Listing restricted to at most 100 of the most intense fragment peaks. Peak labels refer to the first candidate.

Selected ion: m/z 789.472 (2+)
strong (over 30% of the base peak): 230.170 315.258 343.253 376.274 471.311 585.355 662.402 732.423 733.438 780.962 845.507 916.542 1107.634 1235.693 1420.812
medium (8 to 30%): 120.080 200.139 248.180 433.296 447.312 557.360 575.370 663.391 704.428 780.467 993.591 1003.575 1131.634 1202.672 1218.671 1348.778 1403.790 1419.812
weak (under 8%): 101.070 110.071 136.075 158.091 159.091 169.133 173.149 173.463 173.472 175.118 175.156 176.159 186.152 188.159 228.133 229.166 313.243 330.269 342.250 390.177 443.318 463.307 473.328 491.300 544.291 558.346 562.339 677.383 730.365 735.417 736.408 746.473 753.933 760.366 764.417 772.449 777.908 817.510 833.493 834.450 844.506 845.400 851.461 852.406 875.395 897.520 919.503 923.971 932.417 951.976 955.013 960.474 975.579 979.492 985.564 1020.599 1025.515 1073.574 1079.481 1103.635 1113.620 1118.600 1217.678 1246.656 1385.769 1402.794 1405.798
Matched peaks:
376.27	y1
447.31	y2
575.37	y3
662.40	y4
733.44	y5
993.59	y7
1107.63	y8
1235.69	y9
343.25	b1
471.31	b2
585.36	b3
732.42	b4
845.51	b5
916.54	b6
1003.58	b7
1131.63	b8
1202.67	b9
558.35	y3-17
975.58	y7-18
1217.68	y9-18
1218.67	y9-17
985.56	b7-18
1113.62	b8-18
315.26	a1
443.32	a2
557.36	a3
704.43	a4
817.51	a5
1103.64	a8
780.47	parent-18^2
780.96	parent-17^2
390.18	internal-QNF
101.07	immonium Q
120.08	immonium F
230.17	tag ion
Likeliest peptide: [+229.1629]-IQNFIASQAK[+229.1629]
Probability: 99%
Also possible: none found
Chemical formula: C66[13C]8H122N16[15N]2O19
Calculated monoisotopic mass: 1576.9343 Da
Bond coverage: 9 of 9
Source protein: Glucoamylase (CTHT_0002240, G0RZA2)
Location: 145-154
Neutral mass: 1576.929 Da
Peptide ends: one end was not made by the enzyme
Order taken from the database: none

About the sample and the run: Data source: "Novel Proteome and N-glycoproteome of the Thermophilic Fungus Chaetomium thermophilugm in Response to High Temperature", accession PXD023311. The sample analysed here came from Thermochaetoides thermophila. The sample: strain: CGMCC 3.17990; material: mycelium; medium: CCM medium; time: 3 days growth; temperature: 30, 50 and 55 °C mixed in one TMT set; fraction: 11. For digestion, trypsin was used. Instrument: Q Exactive Plus (fragmentation by HCD).